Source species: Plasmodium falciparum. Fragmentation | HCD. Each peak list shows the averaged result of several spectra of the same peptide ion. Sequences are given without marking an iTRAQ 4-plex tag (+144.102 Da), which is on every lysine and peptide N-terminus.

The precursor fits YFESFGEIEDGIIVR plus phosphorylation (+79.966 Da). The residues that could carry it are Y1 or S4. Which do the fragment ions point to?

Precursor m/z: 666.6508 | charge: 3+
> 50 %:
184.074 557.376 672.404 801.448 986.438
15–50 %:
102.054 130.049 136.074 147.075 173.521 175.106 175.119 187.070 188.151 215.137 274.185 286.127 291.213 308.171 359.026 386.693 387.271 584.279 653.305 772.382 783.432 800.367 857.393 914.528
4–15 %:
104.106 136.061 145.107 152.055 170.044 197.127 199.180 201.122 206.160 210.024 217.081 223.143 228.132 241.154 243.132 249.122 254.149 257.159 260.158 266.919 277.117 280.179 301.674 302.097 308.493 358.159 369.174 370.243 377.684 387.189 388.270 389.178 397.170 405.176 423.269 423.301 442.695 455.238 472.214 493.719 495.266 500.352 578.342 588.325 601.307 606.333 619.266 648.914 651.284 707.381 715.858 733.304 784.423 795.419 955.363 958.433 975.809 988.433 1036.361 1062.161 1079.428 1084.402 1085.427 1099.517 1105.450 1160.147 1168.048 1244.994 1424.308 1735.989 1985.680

S4 is the site: YFES[Phospho]FGEIEDGIIVR. On the basis of b1 at 308.171, b2 at 455.238 and b3 at 584.279, the site that fits is S4, not Y1.

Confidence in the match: confident, 99%
Peak labels: 801.448 (y7); 557.376 (y5); 672.404 (y6); 986.438 (b7-H3PO4); 175.119 (y1); 387.271 (y3); 857.393 (b6-H3PO4); 653.305 (b4-H3PO4); 187.070 (GE internal); 914.528 (y8); 102.054 (Imm-E); 800.367 (b5-H3PO4); 584.279 (b3); 308.171 (b1); 136.074 (Imm-Y); 274.185 (y2); 215.137 (EI-CO internal); 783.432 (y7-H2O); 145.107 (intact tag); 1084.402 (b7); 243.132 (EI internal); 500.352 (y4); 455.238 (b2); 249.122 (FE-CO internal); 955.363 (b6); 302.097 (EDG internal); 784.423 (y7-NH3); 388.270 (y3 isotope); 370.243 (y3-NH3); 257.159 (y2-NH3); 280.179 (a1); 1099.517 (b8-H3PO4); 277.117 (FE internal); 358.159 (IED internal)